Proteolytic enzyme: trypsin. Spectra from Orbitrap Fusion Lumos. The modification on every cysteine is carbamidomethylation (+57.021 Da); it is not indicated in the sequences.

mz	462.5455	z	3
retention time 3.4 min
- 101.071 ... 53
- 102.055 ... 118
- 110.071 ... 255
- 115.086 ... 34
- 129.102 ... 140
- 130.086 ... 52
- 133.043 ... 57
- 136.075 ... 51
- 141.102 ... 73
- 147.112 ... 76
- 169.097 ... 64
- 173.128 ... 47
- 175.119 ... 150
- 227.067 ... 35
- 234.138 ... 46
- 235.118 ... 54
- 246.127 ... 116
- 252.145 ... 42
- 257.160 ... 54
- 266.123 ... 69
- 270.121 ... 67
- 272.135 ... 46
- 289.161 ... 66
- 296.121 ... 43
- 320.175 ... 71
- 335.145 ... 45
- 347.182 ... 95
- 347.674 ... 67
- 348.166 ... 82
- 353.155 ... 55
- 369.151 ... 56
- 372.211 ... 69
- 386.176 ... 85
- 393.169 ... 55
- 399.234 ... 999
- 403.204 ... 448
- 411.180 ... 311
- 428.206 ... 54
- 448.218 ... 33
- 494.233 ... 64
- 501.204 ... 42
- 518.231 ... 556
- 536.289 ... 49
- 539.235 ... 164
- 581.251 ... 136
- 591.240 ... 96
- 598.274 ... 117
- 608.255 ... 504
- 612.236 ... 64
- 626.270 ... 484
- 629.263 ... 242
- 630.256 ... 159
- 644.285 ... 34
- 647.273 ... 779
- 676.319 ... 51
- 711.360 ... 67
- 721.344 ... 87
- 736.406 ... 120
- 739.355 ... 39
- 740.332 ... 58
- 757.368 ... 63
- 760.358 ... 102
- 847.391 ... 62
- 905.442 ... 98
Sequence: CIHQSLEDNNR, high, 99%
Modifications: only the fixed ones
Elemental formula: C54H88N20O21S
Calculated mass: 1384.6154 Da
Precursor mass error: -0.5 ppm
Share of listed intensity explained: 61%
Bond coverage: 8 of 10
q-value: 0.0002
Measured neutral mass: 1384.615 Da
Residues the ladder does not order: C1-H3
Labelled peaks:
| m/z | ion |
|---|---|
| 175.119 | y1 |
| 289.161 | y2 |
| 403.204 | y3 |
| 518.231 | y4 |
| 647.273 | y5 |
| 760.358 | y6 |
| 847.391 | y7 |
| 411.180 | b3 |
| 539.235 | b4 |
| 270.121 | b4^2 |
| 626.270 | b5 |
| 739.355 | b6 |
| 272.135 | y2-NH3 |
| 386.176 | y3-NH3 |
| 501.204 | y4-NH3 |
| 629.263 | y5-H2O |
| 393.169 | b3-H2O |
| 608.255 | b5-H2O |
| 721.344 | b6-H2O |
| 133.043 | a1 |
| 246.127 | a2 |
| 598.274 | a5 |
| 711.360 | a6 |
| 266.123 | HQ internal |
| 335.145 | HQS-H2O internal |
| 353.155 | HQS internal |
| 101.071 | Q immonium |
| 102.055 | E immonium |
| 110.071 | H immonium |